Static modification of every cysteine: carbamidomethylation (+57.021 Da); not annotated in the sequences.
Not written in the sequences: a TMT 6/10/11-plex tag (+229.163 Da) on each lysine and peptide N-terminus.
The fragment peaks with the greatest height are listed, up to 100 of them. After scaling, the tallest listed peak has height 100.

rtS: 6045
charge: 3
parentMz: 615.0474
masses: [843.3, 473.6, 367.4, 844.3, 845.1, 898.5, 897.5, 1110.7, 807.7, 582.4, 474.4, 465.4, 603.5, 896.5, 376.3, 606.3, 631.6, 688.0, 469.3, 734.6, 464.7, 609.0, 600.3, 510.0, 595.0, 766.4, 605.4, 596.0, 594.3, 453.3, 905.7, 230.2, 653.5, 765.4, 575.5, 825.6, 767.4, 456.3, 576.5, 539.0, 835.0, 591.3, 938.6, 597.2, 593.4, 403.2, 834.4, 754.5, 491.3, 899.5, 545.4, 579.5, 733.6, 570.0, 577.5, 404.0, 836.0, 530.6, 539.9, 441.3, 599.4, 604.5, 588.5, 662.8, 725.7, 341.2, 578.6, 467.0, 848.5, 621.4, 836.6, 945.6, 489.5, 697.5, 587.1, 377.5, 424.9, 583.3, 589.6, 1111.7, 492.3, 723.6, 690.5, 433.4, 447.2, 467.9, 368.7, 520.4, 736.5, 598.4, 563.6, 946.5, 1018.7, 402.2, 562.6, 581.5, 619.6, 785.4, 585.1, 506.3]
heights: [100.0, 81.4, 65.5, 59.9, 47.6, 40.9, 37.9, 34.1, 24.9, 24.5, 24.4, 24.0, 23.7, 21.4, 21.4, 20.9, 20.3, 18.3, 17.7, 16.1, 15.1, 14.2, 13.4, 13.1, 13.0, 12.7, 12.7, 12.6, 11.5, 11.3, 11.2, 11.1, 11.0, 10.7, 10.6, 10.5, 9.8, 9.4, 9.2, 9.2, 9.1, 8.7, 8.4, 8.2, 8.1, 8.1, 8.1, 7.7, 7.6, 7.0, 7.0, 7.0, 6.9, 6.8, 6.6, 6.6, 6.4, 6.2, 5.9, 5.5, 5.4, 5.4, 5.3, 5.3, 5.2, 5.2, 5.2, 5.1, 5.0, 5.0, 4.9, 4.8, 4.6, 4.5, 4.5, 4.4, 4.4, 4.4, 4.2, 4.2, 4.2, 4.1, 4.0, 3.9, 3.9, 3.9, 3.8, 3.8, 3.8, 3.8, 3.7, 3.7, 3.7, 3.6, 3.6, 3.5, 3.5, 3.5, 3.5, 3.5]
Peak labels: 376.3: y(1); 733.6: y(2); 367.4: y(2)(2+); 848.5: y(3); 905.7: y(4); 1018.7: y(5); 510.0: y(5)(2+); 545.4: y(6)(2+); 631.6: y(8)(2+); 688.0: y(9)(2+); 723.6: y(10)(2+); 469.3: b(3); 582.4: b(4); 653.5: b(5); 754.5: b(6); 825.6: b(7); 938.6: b(8); 1110.7: b(10); 734.6: b(11)(2+); 377.5: y(1) isotope; 583.3: b(4) isotope; 1111.7: b(10) isotope
Best candidate: D(-18.01)AALATALGDKK (0.85)
Mods: dehydration on D1; Formula: C74[13C]12H146N17[15N]3O23; Calculated monoisotopic mass: 1842.1183 Da; Share of listed intensity explained: 25%; Backbone bonds with an ion: 10 of 11; Protein: Lamin-B1 (LMNB1, P20700); Residues: 146-157; Protein's organism: Homo sapiens; Precursor neutral mass: 1842.120 Da

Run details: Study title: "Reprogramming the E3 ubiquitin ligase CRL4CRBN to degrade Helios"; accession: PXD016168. Sample organism: Homo sapiens. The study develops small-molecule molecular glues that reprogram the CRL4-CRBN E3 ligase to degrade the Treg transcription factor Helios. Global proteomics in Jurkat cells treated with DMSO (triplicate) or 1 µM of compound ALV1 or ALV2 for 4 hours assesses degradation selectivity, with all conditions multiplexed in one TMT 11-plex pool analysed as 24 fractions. Sample conditions: run type: fraction series; strain: Jurkat; material: cells; health: T-cell acute lymphoblastic leukemia cell line; time: 4 hours; tmt channels: vehicle (DMSO) x3, ALV1 1 µM, ALV2 1 µM; fraction: 21. Cleavage enzyme: trypsin. Which instrument and fragmentation? Orbitrap Fusion Lumos and CID. Low-resolution MS/MS; allow 0.5 m/z on fragment masses.